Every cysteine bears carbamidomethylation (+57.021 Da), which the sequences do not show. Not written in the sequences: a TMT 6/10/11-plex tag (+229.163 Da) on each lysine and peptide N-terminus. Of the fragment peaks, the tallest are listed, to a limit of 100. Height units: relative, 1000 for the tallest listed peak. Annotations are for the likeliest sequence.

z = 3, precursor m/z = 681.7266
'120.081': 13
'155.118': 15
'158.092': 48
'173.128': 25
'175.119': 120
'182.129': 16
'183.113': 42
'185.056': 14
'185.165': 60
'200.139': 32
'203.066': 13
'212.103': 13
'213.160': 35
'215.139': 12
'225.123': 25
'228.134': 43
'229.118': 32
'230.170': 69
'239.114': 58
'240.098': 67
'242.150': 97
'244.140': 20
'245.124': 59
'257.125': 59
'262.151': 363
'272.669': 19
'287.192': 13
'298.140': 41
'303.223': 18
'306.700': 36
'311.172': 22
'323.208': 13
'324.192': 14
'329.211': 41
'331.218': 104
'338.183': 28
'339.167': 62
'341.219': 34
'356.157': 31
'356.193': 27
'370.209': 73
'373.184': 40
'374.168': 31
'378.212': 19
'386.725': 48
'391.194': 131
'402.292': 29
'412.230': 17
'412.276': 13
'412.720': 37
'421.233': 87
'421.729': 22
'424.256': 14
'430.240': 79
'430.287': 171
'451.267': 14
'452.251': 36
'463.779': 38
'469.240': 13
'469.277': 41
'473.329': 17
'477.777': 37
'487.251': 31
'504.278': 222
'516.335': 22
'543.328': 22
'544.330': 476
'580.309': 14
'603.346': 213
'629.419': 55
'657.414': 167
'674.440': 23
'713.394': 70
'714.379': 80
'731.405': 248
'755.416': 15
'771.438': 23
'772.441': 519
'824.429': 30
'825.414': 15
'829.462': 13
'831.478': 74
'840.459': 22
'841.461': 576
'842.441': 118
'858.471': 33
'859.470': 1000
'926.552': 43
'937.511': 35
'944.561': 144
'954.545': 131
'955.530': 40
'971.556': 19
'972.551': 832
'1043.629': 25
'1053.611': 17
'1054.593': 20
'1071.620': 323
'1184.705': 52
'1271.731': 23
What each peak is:
175.119  y1 +R
262.151  y2 +S
391.194  y3 +E
504.278  y4 +L
603.346  y5 +V
731.405  y6 +Q
430.240  y7²⁺ +Q
1271.731  y11
331.218  b1 +T
430.287  b2 +V
544.330  b3 +N
657.414  b4 +L
772.441  b5 +D
859.470  b6 +S
972.551  b7 +L
1071.620  b8 +V
1184.705  b9 +L
158.092  y1-NH3
244.140  y2-H2O
245.124  y2-NH3
373.184  y3-H2O
374.168  y3-NH3
487.251  y4-NH3
713.394  y6-H2O
714.379  y6-NH3
421.233  y7-H2O²⁺
477.777  y8-H2O²⁺
412.276  b2-H2O
755.416  b5-NH3
841.461  b6-H2O
842.441  b6-NH3
954.545  b7-H2O
955.530  b7-NH3
1053.611  b8-H2O
1054.593  b8-NH3
303.223  a1
402.292  a2
516.335  a3
629.419  a4
831.478  a6
944.561  a7
1043.629  a8
185.056  int(DS-H2O)
185.165  int(LV-CO)
200.139  int(NL-CO)
203.066  int(DS)
213.160  int(LV)
228.134  int(NL)
229.118  int(LD)
242.150  int(LQ)
257.125  int(QQ)
341.219  int(VLQ)
356.193  int(QQV)
370.209  int(LQQ)
469.277  int(VLQQ)
230.170  cleaved tag
Assignment: TVNLDSLVLQQVLESR - very high
Modified residues: only the fixed ones | Explained intensity: 86% | Residues the ladder does not order: none

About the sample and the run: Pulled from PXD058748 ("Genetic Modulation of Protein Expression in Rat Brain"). Source organism: Rattus norvegicus. Sample details: material: whole brain. The protease used was trypsin. Instrument = Orbitrap Fusion; fragmentation = HCD.